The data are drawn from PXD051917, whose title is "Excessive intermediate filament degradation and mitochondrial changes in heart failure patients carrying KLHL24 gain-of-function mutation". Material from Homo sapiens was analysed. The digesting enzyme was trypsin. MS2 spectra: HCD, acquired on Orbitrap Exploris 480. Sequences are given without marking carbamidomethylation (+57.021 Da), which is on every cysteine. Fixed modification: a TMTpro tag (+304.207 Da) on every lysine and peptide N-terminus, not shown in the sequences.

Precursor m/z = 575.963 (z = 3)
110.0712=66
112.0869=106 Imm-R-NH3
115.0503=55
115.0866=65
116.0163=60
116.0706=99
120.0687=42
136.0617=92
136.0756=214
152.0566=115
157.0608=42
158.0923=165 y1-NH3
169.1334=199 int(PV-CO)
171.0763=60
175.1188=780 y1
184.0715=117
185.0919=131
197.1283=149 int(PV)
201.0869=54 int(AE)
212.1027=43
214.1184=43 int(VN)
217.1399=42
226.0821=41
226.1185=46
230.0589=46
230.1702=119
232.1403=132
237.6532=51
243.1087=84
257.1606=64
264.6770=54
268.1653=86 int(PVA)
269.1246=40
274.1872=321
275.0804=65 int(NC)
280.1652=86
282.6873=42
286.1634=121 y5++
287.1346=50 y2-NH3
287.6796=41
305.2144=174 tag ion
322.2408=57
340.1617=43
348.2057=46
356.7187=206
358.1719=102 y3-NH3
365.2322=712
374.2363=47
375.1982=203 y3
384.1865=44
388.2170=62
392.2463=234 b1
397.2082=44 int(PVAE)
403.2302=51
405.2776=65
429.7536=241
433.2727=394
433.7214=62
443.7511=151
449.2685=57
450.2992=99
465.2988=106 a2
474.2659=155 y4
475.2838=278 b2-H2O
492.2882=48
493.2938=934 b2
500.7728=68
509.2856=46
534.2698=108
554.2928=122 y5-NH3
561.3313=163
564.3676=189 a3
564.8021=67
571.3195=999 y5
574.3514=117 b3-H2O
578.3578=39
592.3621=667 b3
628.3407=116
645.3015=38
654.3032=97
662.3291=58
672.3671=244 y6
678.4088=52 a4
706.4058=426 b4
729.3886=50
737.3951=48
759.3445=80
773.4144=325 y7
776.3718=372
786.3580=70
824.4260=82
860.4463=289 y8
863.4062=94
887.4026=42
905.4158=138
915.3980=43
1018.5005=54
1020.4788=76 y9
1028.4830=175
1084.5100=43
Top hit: STVNCSTTPVAER - firm
Elemental formula: C64[13C]7H121N19[15N]2O26S; Monoisotopic mass: 1724.8688 Da; Explained intensity: 52%; Bonds covered: 11 of 12; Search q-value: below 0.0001; Organism: Homo sapiens; Observed mass: 1724.867 Da